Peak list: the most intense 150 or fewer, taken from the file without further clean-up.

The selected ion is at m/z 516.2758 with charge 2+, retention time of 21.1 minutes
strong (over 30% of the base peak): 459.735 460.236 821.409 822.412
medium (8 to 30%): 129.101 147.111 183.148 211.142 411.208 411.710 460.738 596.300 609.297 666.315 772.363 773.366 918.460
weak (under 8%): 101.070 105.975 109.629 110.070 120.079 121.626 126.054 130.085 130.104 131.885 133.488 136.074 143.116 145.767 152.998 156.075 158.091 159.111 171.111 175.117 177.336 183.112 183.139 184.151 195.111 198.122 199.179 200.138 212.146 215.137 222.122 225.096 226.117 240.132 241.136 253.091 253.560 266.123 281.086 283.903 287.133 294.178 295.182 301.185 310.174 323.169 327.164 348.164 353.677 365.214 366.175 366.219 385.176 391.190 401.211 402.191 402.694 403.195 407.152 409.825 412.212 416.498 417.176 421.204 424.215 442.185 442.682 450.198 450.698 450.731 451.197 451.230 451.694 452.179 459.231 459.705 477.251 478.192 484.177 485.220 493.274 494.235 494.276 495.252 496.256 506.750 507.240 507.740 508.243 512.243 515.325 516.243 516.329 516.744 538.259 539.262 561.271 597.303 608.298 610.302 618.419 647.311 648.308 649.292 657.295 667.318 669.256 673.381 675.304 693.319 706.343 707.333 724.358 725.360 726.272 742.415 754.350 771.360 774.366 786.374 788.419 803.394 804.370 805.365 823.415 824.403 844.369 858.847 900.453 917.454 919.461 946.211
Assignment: IPPQTGQYK
Confidence: firm
Not ruled out: none
PTMs: none
Chemical formula: C47H74N12O14
Theoretical neutral mass: 1030.5447 Da
Intensity explained: 67%
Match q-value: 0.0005
Protein: DNA polymerase III subunit gamma/tau (dnaX, A5FB95)
Organism: Flavobacterium johnsoniae
Neutral mass: 1030.537 Da
Fragment ions: 101.070 is Imm-Q | 129.101 is y1-H2O | 130.085 is y1-NH3 | 130.104 is y1-H2O M+1 | 136.074 is Imm-Y | 147.111 is y1 | 183.148 is a2 | 184.151 is a2 M+1 | 195.111 is PP internal | 198.122 is PQ-CO internal | 211.142 is b2 | 212.146 is b2 M+1 | 226.117 is PQ internal | 287.133 is QTG internal | 310.174 is y2 | 323.169 is PPQ internal | 327.164 is PQT internal | 353.677 is y6-H2O²⁺ | 411.208 is y7²⁺ | 411.710 is y7²⁺ M+1 | 412.212 is y7²⁺ M+2 | 421.204 is y3-NH3 | 424.215 is PPQT internal | 450.198 is TGQY internal | 450.731 is y8-H2O²⁺ | 451.230 is y8-H2O²⁺ M+1 | 459.735 is y8²⁺ | 460.236 is y8²⁺ M+1 | 460.738 is y8²⁺ M+2 | 495.252 is y4 | 496.256 is y4 M+1 | 512.243 is PQTGQ internal | 596.300 is y5 | 597.303 is y5 M+1 | 609.297 is PPQTGQ internal | 610.302 is PPQTGQ internal M+1 | 675.304 is PQTGQY internal | 706.343 is y6-H2O | 707.333 is y6-NH3 | 724.358 is y6 | 725.360 is y6 M+1 | 803.394 is y7-H2O | 821.409 is y7 | 822.412 is y7 M+1 | 823.415 is y7 M+2 | 900.453 is y8-H2O | 918.460 is y8 | 919.461 is y8 M+1

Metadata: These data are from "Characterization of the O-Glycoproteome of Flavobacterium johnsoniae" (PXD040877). The material is from Flavobacterium johnsoniae UW101. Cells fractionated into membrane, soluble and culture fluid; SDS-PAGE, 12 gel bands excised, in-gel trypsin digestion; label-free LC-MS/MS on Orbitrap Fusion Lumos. Conditions of this sample: strain: UW101; material: soluble fraction; extract: SDS-PAGE gel bands, trypsin digest. Digested with trypsin. The instrument was Orbitrap Fusion Lumos.